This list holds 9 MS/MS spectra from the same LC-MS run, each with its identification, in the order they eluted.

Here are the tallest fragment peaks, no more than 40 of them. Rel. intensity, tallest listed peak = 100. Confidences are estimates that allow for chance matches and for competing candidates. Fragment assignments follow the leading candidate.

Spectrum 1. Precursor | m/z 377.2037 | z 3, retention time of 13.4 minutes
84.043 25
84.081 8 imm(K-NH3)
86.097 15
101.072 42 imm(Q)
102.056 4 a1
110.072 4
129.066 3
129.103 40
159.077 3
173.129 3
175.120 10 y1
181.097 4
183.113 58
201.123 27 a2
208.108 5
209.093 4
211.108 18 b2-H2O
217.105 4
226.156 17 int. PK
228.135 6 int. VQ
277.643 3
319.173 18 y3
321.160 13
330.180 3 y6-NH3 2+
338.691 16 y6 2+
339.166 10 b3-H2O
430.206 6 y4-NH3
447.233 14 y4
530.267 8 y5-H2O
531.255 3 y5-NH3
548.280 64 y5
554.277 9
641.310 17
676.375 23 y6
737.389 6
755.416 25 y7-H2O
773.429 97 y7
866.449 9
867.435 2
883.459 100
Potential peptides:
* EVQPKTQGSR, probability 0.99

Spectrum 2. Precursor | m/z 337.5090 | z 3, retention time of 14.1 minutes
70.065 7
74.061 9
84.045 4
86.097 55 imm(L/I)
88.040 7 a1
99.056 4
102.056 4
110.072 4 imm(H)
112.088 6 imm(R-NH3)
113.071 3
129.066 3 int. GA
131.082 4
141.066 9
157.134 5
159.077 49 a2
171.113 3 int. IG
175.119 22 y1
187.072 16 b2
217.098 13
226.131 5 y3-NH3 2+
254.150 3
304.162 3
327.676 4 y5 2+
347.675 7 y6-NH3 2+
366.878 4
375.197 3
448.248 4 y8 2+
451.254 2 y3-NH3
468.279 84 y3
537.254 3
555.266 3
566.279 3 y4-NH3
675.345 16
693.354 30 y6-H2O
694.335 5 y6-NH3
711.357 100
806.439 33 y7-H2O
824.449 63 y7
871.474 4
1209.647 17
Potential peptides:
* DAIGADHRR, probability 0.99

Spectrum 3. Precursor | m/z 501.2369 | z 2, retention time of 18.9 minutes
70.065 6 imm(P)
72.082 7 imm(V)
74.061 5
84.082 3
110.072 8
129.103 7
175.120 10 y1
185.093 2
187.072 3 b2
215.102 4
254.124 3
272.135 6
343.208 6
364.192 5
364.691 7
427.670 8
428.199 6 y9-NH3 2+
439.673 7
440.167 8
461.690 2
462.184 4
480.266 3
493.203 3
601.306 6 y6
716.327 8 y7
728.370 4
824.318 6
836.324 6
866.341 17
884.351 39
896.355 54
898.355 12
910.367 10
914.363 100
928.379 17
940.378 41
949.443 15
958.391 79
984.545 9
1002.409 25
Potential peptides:
* EGVDGGQSPR, probability 0.90

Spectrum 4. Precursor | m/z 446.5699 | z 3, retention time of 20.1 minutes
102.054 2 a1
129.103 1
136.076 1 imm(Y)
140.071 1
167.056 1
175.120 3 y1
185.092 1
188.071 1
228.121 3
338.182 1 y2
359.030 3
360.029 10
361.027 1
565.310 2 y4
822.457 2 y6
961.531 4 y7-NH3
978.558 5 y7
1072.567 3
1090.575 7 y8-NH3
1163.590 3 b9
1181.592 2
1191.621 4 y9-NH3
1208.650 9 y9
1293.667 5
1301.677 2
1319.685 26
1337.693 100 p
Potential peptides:
* ETERTRNLYR, probability 0.99

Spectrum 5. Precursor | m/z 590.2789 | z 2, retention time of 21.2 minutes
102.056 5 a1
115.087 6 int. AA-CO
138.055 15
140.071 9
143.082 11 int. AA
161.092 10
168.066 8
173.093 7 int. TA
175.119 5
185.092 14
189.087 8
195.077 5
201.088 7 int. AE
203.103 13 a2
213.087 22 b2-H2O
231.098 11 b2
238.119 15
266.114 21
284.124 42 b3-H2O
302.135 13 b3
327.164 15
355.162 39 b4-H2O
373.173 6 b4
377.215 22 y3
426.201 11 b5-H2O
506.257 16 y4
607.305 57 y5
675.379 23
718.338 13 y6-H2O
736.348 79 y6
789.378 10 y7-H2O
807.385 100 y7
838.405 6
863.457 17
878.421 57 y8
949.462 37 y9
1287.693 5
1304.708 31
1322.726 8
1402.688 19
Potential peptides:
* ETAAAETETRT, probability 0.99

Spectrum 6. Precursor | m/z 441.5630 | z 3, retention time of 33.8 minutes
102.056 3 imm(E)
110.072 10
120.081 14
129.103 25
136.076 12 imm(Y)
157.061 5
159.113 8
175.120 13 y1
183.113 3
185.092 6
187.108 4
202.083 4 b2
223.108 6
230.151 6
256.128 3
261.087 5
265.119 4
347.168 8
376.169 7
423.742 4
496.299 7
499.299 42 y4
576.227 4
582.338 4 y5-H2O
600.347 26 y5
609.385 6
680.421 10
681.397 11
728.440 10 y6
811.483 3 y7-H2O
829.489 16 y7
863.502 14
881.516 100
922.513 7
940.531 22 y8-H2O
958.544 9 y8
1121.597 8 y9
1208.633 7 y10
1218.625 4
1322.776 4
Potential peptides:
* NSYETKTPNLR, probability 0.99

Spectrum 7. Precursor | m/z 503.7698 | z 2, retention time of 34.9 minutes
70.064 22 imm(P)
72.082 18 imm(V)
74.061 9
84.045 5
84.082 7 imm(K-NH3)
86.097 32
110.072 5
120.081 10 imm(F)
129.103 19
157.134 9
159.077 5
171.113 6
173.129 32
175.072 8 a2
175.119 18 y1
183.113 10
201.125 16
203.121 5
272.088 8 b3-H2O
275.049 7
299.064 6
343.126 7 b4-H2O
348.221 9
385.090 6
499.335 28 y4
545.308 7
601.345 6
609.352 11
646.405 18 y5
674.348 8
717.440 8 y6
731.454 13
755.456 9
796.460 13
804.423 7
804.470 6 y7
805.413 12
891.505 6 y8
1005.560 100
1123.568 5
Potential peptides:
* DSSAFPVKR, probability 0.99

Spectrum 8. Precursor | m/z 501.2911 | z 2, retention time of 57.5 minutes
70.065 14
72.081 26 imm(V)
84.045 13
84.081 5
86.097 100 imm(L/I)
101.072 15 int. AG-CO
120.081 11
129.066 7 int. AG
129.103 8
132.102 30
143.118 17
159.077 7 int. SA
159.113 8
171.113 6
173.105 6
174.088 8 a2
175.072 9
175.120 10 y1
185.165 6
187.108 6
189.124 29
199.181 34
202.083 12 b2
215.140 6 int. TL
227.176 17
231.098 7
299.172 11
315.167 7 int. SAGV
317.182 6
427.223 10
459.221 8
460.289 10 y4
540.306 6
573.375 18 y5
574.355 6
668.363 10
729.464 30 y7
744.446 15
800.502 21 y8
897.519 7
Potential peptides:
* NSAGVLATLR, probability 0.99

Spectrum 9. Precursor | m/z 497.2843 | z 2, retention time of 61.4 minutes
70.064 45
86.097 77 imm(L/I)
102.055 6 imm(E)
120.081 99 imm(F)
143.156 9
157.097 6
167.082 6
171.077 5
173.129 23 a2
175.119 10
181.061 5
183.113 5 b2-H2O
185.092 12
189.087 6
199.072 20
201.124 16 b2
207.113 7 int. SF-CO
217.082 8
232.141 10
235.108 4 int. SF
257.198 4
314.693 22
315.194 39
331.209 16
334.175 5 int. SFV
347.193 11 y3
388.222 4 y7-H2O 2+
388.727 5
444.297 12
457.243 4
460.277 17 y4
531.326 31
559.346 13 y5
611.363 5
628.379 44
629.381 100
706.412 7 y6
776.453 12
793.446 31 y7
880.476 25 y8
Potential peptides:
* LSSFVLAEK, probability 0.99

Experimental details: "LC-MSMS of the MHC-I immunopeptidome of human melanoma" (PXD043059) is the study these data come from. The analysed material came from Homo sapiens. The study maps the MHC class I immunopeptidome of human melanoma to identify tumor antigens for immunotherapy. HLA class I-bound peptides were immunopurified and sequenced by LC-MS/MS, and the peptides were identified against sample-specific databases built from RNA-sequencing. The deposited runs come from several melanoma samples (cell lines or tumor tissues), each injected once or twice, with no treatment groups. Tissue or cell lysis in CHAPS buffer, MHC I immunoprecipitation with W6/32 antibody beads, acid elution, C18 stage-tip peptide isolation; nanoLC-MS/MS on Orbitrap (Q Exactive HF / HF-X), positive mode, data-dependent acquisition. Note that the peptides were measured with no protease digestion.